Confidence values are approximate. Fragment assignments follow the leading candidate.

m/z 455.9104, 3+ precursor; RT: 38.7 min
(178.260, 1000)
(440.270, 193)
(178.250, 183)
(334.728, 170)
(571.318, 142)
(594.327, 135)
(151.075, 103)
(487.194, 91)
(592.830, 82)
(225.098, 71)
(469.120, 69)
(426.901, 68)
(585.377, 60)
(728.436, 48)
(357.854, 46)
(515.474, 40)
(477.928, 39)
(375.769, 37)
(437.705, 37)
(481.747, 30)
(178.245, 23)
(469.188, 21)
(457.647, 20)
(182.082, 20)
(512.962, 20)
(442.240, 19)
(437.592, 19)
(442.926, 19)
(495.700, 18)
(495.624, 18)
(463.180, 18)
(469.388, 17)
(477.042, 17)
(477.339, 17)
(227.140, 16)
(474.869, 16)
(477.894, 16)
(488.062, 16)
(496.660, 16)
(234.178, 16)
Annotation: 182.082: y1 | 225.098: b2 | 426.901: y10+++ | 440.270: y7++ | 469.188: b4-H2O | 487.194: b4 | 571.318: y9++ | 592.830: b10++
Possible identities:
- SHFDLNKKTLY (probable, 90%)
Modified residues: none
Calculated monoisotopic mass: 1364.7089 Da
Precursor mass error: +0.4 ppm
Matched intensity: 23%
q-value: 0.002
From protein: Nucleolar pre-ribosomal-associated protein 1 (URB1, O60287)
Protein positions: 170-180
Taxon: Homo sapiens

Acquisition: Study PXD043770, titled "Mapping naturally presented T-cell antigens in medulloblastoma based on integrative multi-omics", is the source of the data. Sample source (organism): Homo sapiens. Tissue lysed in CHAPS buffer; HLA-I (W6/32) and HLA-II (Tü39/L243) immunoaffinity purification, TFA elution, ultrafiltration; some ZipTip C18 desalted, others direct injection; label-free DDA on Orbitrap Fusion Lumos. Conditions of this sample: material: brain tumor tissue; clinical group: medulloblastoma; extract: HLA class I immunoprecipitation (W6/32). No protease was used to prepare these peptides. The mass spectrometer used was Orbitrap Fusion Lumos, with CID as the fragmentation method.